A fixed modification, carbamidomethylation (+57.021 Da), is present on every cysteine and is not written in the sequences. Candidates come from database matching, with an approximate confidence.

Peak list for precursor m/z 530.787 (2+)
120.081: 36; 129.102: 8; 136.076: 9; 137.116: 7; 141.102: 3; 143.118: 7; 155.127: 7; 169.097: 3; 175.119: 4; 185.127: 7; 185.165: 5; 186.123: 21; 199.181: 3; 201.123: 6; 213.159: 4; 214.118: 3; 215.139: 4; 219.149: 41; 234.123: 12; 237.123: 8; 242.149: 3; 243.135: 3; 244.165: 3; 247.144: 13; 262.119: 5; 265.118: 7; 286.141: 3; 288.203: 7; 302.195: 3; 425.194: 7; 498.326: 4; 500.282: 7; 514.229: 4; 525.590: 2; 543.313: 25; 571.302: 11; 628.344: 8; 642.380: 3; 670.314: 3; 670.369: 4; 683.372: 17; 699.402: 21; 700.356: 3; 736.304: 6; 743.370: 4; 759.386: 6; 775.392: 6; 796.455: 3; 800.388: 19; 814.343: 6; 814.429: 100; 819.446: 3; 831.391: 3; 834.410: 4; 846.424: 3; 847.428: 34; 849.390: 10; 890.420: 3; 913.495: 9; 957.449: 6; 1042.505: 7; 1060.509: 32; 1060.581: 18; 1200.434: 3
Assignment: FVDGVSTVAR(+10), probability 0.99
Monoisotopic mass: 1059.5588 Da
Intensity explained: 39%
Backbone bonds with an ion: 6 of 9
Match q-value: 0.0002
Species: Homo sapiens
Precursor neutral mass: 1059.559 Da
Residues whose order the peaks leave open: S6-A9
What each peak is: y1 185.127; y5 543.313; y6 642.380; y7 699.402; y8 814.429; y9 913.495; b2 247.144; a2 219.149; immonium F 120.081

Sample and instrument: The sample comes from Homo sapiens. Jurkat-PD-1-OST cells mixed with SILAC heavy (Lys8/Arg10) Raji cells plus SEE, lysed in n-dodecyl-β-maltoside, Strep-Tactin affinity purification, trypsin digestion; Orbitrap Fusion Lumos HCD data-dependent acquisition. Recorded for this sample: strain: Jurkat T cells with heavy-labelled Raji B cells; material: PD-1-OST affinity-purified complexes from cell lysate; extract: Strep-Tactin affinity purification. Protease for the digest: trypsin. Instrument of acquisition: Orbitrap Fusion Lumos. Charge deconvolution was applied to those fragments whose charge was readable.